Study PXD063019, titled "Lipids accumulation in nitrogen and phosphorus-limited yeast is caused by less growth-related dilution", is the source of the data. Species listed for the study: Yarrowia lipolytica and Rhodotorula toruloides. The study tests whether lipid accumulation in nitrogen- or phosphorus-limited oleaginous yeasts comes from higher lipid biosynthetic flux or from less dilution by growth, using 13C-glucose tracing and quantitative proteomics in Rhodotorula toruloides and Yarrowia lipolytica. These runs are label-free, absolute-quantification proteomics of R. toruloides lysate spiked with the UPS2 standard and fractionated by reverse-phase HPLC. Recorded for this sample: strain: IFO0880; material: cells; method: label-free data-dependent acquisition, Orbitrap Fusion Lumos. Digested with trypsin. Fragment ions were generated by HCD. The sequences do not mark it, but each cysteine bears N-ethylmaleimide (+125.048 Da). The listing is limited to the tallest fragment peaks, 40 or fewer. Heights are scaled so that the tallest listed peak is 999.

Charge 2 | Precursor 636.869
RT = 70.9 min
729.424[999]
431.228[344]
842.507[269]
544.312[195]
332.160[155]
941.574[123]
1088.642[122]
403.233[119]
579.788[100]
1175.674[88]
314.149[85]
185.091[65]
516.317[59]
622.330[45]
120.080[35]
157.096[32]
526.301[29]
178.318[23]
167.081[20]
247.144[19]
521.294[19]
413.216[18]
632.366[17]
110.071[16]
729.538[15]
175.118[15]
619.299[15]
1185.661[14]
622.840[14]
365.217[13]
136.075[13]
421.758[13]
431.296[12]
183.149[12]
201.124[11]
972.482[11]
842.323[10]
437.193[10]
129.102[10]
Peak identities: 175.12: y1; 632.37: y6; 729.42: y7; 365.22: y7++; 842.51: y8; 421.76: y8++; 941.57: y9; 1088.64: y10; 1175.67: y11; 185.09: b2; 332.16: b3; 431.23: b4; 544.31: b5; 167.08: b2-H2O; 314.15: b3-H2O; 413.22: b4-H2O; 526.30: b5-H2O; 157.10: a2; 403.23: a4; 516.32: a5; 247.14: int. FV; 120.08: Imm-F
Match: PSFVIPTAIATR
Estimated probability: 99%
Lower-ranked matches: -
Mods: none; Monoisotopic mass: 1271.7238 Da; Explained intensity: 89%; Neutral mass: 1271.723 Da